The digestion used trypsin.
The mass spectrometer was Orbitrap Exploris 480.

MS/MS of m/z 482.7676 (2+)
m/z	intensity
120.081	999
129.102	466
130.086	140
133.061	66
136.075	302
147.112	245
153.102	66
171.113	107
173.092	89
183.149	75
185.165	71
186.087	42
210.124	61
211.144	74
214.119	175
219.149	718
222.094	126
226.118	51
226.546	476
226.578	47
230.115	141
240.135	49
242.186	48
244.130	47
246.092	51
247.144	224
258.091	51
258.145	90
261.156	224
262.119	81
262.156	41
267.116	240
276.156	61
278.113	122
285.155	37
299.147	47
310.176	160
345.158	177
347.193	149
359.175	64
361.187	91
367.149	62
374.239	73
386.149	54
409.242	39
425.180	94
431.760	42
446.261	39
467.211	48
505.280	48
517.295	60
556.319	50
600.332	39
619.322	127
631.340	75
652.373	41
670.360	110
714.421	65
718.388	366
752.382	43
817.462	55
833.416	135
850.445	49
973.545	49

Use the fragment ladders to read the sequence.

The precursor appears at m/z 482.7676 with charge 2+; its neutral mass is 963.521 Da.

y ladder, starting at 19.018 for water plus a proton, read from the C-terminus:
y1 147.112: +128.094 = K
y2 261.156: +114.044 = N
y3 374.239: +113.083 = L/I
y4 505.280: +131.041 = M
y5 619.322: +114.042 = N
y6 718.388: +99.066 = V
y7 817.462: +99.074 = V
Remainder from the last y ion to MH+: 147.07 = F

The assignment is FVVNMINK, and calculation gives its mass as 963.521 Da. Telling L from I takes more than these masses.

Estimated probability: 99%
Peaks accounted for: Imm-F = 120.081; y1-H2O+ = 129.102; y1-NH3+ = 130.086; y1+ = 147.112; a2+ = 219.149; y2-NH3+ = 244.130; b2+ = 247.144; y2+ = 261.156; internal VNM = 345.158; internal NMI = 359.175; y3+ = 374.239; y4+ = 505.280; y5+ = 619.322; y6+ = 718.388; y7+ = 817.462